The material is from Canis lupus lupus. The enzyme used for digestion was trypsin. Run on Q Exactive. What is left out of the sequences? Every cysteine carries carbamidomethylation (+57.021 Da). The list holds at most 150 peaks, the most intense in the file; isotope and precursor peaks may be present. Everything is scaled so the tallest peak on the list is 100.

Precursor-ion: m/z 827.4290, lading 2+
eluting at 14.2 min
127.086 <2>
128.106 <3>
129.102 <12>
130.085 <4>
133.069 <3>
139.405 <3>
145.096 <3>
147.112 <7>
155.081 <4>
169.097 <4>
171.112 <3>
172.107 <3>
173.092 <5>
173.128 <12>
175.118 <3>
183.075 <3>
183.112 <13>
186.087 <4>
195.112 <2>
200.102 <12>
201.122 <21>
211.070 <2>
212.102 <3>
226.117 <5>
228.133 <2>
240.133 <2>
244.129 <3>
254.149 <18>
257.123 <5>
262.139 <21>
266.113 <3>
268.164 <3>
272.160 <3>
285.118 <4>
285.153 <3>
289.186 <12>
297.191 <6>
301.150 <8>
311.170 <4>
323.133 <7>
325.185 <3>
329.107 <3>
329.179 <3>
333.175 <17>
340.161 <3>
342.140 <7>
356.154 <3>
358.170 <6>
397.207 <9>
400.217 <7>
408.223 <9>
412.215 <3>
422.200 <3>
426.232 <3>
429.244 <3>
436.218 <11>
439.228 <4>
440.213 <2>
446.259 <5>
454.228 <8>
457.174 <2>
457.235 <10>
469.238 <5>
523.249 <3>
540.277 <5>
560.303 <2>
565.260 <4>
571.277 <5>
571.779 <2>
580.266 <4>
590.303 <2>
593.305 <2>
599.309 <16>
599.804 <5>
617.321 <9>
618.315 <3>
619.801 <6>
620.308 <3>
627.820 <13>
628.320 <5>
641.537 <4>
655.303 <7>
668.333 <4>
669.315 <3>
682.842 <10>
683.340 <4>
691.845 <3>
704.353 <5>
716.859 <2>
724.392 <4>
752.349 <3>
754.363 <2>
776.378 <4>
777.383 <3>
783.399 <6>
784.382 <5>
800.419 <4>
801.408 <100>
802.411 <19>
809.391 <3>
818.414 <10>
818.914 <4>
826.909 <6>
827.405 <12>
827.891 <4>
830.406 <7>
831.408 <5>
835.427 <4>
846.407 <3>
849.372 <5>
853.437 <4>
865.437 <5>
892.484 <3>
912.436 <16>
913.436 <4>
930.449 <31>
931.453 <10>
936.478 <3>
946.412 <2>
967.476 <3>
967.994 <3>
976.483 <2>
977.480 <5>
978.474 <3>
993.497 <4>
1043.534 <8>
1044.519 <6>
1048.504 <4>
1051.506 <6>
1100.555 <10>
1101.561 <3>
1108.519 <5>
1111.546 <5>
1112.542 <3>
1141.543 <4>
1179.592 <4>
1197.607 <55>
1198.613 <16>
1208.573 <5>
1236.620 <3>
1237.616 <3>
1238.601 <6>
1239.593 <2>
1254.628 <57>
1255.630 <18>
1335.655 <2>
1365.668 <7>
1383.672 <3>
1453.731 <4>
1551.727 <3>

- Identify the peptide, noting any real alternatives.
  VTAQGPGLEPSGNIAN[Deamidated]K
How sure: secure

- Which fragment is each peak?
  internal-GP-CO 127.086, y(1)-H2O 129.102, y(1)-NH3 130.085, internal-TA-CO 145.096, y(1) 147.112, internal-GP 155.081, internal-GL 171.112, internal-AQ-CO 172.107, internal-TA 173.092, a(2) 173.128, b(2)-H2O 183.112, internal-QG 186.087, internal-AQ 200.102, b(2) 201.122, internal-GPG 212.102, internal-NI 228.133, y(2)-H2O 244.129, b(3)-H2O 254.149, internal-AQG 257.123, y(2) 262.139, internal-PGL 268.164, b(3) 272.160, internal-GNI 285.153, internal-TAQ 301.150, internal-GPGL 325.185, y(3) 333.175, internal-QGPG 340.161, internal-PSGN 356.154, internal-TAQG 358.170, internal-PGLE 397.207, b(4) 400.217, a(5) 429.244, b(5)-H2O 439.228, b(5)-NH3 440.213, y(4) 446.259, b(5) 457.235, internal-PSGNI 469.238, internal-PSGNIA 540.277, y(5) 560.303, y(12)-H2O^2 590.303, b(7)-H2O 593.305, y(12)^2 599.309, y(6) 617.321, y(13)^2 627.820, y(13)^2+i 628.320, y(14)-H2O^2 682.842, y(14)-H2O^2+i 683.340, y(14)^2 691.845, y(7) 704.353, b(8) 724.392, y(8)-H2O 783.399, y(8)-NH3 784.382, y(8) 801.408, y(8)+i 802.411, parent-H2O^2 818.414, parent-H2O^2+i 818.914, b(9)-H2O 835.427, b(9) 853.437, y(9)-H2O 912.436, y(9)-H2O+i 913.436, y(9) 930.449, y(9)+i 931.453, y(10) 1043.534, y(11) 1100.555, y(11)+i 1101.561, y(12)-H2O 1179.592, y(12) 1197.607, y(12)+i 1198.613, y(13)-H2O 1236.620, y(13)-H2O+i 1237.616, y(13) 1254.628, y(13)+i 1255.630, y(14)-NH3 1365.668, y(15) 1453.731